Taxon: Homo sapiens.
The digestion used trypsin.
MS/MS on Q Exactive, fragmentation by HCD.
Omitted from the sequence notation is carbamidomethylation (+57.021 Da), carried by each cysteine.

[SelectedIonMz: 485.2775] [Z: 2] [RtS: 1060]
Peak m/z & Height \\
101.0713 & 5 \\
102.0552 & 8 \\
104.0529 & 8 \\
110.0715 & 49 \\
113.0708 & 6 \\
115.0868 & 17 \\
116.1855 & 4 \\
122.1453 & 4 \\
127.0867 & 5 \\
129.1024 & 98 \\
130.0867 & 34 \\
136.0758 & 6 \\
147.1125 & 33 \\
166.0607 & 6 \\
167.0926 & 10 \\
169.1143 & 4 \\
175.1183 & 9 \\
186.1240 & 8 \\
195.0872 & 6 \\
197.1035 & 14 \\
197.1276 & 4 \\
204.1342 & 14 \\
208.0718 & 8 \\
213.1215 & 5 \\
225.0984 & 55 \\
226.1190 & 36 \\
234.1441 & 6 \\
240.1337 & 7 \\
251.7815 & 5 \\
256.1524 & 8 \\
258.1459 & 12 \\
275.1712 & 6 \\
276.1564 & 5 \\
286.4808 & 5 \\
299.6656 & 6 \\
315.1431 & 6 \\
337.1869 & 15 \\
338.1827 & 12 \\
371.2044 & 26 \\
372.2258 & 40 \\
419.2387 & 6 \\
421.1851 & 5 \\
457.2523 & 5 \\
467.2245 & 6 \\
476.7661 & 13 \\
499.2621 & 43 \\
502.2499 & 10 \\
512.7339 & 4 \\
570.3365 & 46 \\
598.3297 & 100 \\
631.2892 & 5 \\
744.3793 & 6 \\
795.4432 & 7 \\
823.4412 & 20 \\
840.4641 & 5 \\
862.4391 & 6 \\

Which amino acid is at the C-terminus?
Lysine, written K.

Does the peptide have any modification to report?
No modifications to list.

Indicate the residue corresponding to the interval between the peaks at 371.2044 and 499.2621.
A difference of 128.0577 is observed; it matches glutamine (Q), residue mass 128.0586.

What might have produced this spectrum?
RVDQVPQK, probability 98%

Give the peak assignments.
101.0713 Q immonium, 129.1024 y1-H2O, 130.0867 y1-NH3, 147.1125 y1, 258.1459 y2-NH3, 275.1712 y2, 299.6656 b5^2, 371.2044 b3, 372.2258 y3, 476.7661 prec-NH3^2, 499.2621 b4, 570.3365 a5, 598.3297 b5, 795.4432 a7, 823.4412 b7

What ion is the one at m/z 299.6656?
At m/z 299.6656 the ion is b5^2, which denotes the first 5 residues (RVDQV), charge 2+.

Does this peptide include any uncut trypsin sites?
Missed cleavages: 1; C-terminal to R1.

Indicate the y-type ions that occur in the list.
y1, y2 and y3.

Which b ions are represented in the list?
b3, b4, b5 and b7.